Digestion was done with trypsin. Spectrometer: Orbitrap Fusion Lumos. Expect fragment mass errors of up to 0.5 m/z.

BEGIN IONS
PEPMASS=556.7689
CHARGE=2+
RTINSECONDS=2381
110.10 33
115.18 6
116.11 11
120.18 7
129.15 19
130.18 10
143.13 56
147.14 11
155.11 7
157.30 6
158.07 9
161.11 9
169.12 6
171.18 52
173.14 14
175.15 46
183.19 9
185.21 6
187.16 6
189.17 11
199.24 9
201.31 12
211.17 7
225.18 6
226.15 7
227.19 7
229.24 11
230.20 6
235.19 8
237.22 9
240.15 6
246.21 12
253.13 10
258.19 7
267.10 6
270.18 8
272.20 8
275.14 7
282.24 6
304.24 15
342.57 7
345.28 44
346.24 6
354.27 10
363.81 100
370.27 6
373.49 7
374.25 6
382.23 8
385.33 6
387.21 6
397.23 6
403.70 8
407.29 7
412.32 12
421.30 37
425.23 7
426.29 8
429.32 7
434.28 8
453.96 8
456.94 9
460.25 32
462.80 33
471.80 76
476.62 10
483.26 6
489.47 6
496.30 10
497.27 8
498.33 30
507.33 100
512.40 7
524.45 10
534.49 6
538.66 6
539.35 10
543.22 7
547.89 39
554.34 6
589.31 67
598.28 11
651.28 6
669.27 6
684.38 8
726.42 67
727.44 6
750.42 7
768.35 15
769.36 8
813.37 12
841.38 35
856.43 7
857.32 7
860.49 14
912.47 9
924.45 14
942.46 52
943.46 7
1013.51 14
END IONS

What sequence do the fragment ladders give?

Taking the precursor at m/z 556.7689 with its charge of 2+, we get a neutral mass of 1111.523 Da.

y ions, from the C-terminus, starting at water plus a proton (19.018):
y1 175.15: +156.13 = R
y2 246.21: +71.06 = A
y3 345.28: +99.07 = V
y4 460.25: +114.97 = D
y5 589.31: +129.06 = E
y6 726.42: +137.11 = H
y7 841.38: +114.96 = D
y8 942.46: +101.08 = T
y9 1013.51: +71.05 = A
MH+ minus the last y ion: 99.02 = V

We read the b series from the N-terminus, starting from a proton (1.007):
b2 171.18: +170.17 = a mass that would fit A + V, or G + L/I
b3 272.20: +101.02 = T
b4 387.21: +115.01 = D
b ion 768.35: +381.14 = a gap that this step does not resolve
Last b -> MH+ - H2O (whole peptide): 326.17 = maybe Y + Y

Peptide match VATDHEDVAR; calc. mass 1111.526 Da.

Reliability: secure
Fragment ions: imm(H) 110.10, a2 143.13, y1-NH3 158.07, b2 171.18, y1 175.15, y2-NH3 229.24, y2 246.21, b3 272.20, y3 345.28, y6²⁺ 363.81, b4 387.21, y7-H2O²⁺ 412.32, y7²⁺ 421.30, y4 460.25, y8²⁺ 471.80, a5 496.30, y9²⁺ 507.33, precursor-H2O²⁺ 547.89, y5 589.31, y6 726.42, y6 isotope 727.44, b7-H2O 750.42, b7 768.35, b7 isotope 769.36, y7 841.38, y8-H2O 924.45, y8 942.46, y8 isotope 943.46, y9 1013.51